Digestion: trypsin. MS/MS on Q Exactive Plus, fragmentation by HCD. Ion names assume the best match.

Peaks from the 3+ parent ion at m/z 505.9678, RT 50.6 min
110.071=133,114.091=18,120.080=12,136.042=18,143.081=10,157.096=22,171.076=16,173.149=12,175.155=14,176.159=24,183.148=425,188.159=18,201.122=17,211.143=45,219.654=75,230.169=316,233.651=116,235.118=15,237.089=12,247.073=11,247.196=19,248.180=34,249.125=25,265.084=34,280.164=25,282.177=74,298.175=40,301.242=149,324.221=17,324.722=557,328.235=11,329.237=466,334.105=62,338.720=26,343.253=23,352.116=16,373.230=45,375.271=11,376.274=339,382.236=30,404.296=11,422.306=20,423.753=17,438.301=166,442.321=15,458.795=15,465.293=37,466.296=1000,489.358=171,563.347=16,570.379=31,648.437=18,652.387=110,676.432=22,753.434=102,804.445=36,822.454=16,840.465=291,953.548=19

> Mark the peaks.
y1 +K[+229.1629] at 376.274, y2 +I at 489.358, y3 +M[+31.9898] at 652.387, y4 +T at 753.434, y5 +S at 840.465, y6 +I at 953.548, b1 +[+229.1629]-V at 329.237, b2 +H at 466.296, b2^2+ at 233.651, b3 +P at 563.347, b3^2+ at 282.177, b4 +I at 676.432, b4^2+ at 338.720, b5^2+ +S at 382.236, y5-18 at 822.454, b5-18^2+ at 373.230, b6-18^2+ at 423.753, a1 at 301.242, a2 at 438.301, a4 at 648.437, internal-PI-28 at 183.148, internal-IS at 201.122, internal-PI at 211.143, internal-HP at 235.118, internal-TM[+31.9898]-28 at 237.089, internal-TM[+31.9898]-18 at 247.073, internal-TM[+31.9898] at 265.084, internal-PIS-18 at 280.164, internal-PIS at 298.175, internal-STM[+31.9898]-18 at 334.105, internal-STM[+31.9898] at 352.116, imm H at 110.071, tag ion at 230.169

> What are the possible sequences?
[+229.1629]-VHPISTM[+31.9898]IK[+229.1629] (confidence 0.90)

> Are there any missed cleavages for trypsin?
There are none.